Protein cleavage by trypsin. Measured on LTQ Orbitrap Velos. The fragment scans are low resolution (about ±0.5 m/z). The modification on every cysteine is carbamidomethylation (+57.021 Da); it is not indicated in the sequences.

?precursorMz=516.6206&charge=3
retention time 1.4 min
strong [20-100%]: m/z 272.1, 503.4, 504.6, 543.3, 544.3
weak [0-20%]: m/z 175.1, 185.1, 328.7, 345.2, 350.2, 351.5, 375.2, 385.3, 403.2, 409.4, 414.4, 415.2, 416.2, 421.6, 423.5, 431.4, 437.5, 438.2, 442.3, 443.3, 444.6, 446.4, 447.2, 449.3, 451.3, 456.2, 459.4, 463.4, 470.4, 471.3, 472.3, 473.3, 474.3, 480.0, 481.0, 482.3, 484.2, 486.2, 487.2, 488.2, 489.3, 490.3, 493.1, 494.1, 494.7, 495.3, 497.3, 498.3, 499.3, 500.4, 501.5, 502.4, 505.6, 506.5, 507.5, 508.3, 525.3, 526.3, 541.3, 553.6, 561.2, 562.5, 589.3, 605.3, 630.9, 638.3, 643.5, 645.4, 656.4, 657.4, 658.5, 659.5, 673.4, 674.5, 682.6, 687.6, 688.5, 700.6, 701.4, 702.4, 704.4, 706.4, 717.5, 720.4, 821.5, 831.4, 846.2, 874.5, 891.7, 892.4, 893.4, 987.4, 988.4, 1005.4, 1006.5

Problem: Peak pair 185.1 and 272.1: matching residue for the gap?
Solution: The match is serine (S): gap 87.0, residue mass 87.0.

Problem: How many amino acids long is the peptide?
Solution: Peptide length = 14 residues.

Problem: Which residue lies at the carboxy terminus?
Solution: Arginine [R].

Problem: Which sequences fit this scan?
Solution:
- LASGLYTWLPTGLR	very high, 98%

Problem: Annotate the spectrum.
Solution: 175.1 = y1; 185.1 = b2; 272.1 = b3; 345.2 = y3; 442.3 = b5; 443.3 = b5 M+1; 446.4 = y4 or b8++; 472.3 = y8++; 503.4 = b9++; 525.3 = y5-H2O; 543.3 = y5; 544.3 = y5 M+1; 605.3 = b6; 656.4 = y6; 657.4 = y6 M+1; 673.4 = y12-H2O++; 706.4 = b7; 892.4 = b8; 893.4 = b8 M+1; 1005.4 = b9; 1006.5 = b9 M+1

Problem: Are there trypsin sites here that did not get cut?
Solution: None present.

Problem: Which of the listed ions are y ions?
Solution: y1, y3, y5, y6 and y8.